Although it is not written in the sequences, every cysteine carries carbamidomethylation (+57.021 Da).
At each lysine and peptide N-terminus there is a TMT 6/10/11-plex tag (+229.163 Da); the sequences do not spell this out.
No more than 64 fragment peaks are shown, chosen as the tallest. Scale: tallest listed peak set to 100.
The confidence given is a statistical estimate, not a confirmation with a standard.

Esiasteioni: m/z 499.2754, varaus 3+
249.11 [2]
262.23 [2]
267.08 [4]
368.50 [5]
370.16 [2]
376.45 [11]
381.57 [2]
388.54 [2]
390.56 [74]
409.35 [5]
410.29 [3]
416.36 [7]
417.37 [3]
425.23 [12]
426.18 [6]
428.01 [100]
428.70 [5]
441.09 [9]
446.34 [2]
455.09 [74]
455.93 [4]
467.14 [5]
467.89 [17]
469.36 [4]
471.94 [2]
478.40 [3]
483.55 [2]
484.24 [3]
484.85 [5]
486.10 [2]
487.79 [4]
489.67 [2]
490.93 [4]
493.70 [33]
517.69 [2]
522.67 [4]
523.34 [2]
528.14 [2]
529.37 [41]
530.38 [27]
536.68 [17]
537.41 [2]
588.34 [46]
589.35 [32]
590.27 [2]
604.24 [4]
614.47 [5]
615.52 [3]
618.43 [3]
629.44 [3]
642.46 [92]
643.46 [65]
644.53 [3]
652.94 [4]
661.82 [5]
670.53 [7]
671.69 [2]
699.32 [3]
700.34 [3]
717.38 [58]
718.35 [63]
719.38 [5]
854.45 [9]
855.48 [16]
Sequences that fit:
  SVLIHEYYSR | firm
Theoretical neutral mass: 1494.8034 Da
Precursor mass error: +0.7 ppm
Intensity explained: 61%
Cleavages seen: 7 of 9
From protein: Eukaryotic translation initiation factor 3 subunit F (EIF3F, O00303)
Protein positions: 183-192
Taxon: Homo sapiens
Neutral mass: 1494.804 Da
Cleavage: one end was not made by the enzyme
Fragment annotation: y2 262.23, y3 425.23, y4 588.34, y5 717.38, y6 854.45, y6++ 428.01, y7++ 484.24, b2 416.36, b3 529.37, b4 642.46, b5++ 390.56, b6++ 455.09, b7++ 536.68, y5-H2O 699.32, precursor-H2O+++ 493.70, b2 isotope 417.37

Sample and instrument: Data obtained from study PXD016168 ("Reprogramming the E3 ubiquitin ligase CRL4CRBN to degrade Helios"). Derived from Homo sapiens. Conditions of this sample: run type: fraction series; strain: Jurkat; material: cells; health: T-cell acute lymphoblastic leukemia cell line; time: 4 hours; tmt channels: vehicle (DMSO) x3, ALV1 1 µM, ALV2 1 µM; fraction: 11. Protein digestion was performed with trypsin. Instrument used: Orbitrap Fusion Lumos. Fragmentation used: CID. Expect fragment mass errors of up to 0.5 m/z.